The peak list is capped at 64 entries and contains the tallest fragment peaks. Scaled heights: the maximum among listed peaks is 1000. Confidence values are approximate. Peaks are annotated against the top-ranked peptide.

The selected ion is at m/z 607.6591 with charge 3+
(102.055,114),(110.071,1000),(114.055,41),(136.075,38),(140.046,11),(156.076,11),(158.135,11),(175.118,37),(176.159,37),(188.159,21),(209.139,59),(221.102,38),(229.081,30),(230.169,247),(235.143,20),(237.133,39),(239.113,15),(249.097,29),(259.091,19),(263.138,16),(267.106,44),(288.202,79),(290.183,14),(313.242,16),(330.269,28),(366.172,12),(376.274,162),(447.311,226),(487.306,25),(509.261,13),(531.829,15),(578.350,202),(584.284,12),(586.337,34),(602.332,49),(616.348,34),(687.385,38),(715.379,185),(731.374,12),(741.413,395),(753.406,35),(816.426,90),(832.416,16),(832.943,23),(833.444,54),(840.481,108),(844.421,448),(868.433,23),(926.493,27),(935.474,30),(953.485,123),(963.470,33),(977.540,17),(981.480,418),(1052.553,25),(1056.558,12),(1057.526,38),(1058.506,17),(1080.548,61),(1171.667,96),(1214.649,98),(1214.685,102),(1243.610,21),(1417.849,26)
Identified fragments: y1+ +K(tmt) (376.274); y2+ +A (447.311); y3+ +M (578.350); y4+ +Y (741.413); y5+ +V (840.481); y6+ +H (977.540); b1+ +(ac)-A (114.055); b2+ +D (229.081); b3+ +K(tmt) (586.337); b4+ +E (715.379); b5+ +E (844.421); b6+ +H (981.480); b7+ +V (1080.548); b8+ +Y (1243.610); b6-H2O+ (963.470); a4+ (687.385); a5+ (816.426); a6+ (953.485); a7+ (1052.553); int HV-CO (209.139); int VY-CO (235.143); int HV (237.133); int EH-CO (239.113); int EH-H2O (249.097); int EE (259.091); int VY (263.138); int EH (267.106); int K(tmt)E (487.306); int DK(tmt)E (602.332); int K(tmt)EE (616.348); int DK(tmt)EE (731.374); int K(tmt)EEH (753.406); E immonium (102.055); H immonium (110.071); Y immonium (136.075); whole tag (230.169)
Sequence: (ac)-ADK(tmt)EEHVYMAK(tmt), 0.99
Mods: acetylation on the N-terminus, a TMT 6/10/11-plex tag on K3 and a TMT 6/10/11-plex tag on K11; Monoisotopic mass: 1819.9544 Da; Precursor mass error: +0.6 ppm; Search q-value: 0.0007; From protein: 14-3-3 domain-containing protein (NEMVEDRAFT_v1g104509, A7S4S2); Organism: Nematostella vectensis; Observed mass: 1819.955 Da; Stretches of unproven order: none

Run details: Sample organism: Nematostella vectensis. Mesoglea decellularized with N-lauryl-sarcosinate and water washes; proteins solubilized in 1 M DTT at 90 °C, TCA precipitated, SP3 trypsin digestion, TMT10plex labelling pooled as TMT9plex, offline high pH RP fractionation, LC-MS/MS on Q Exactive. Recorded for this sample: material: decellularized mesoglea (extracellular matrix). The peptides come from proteins digested with trypsin. The instrument used was Q Exactive.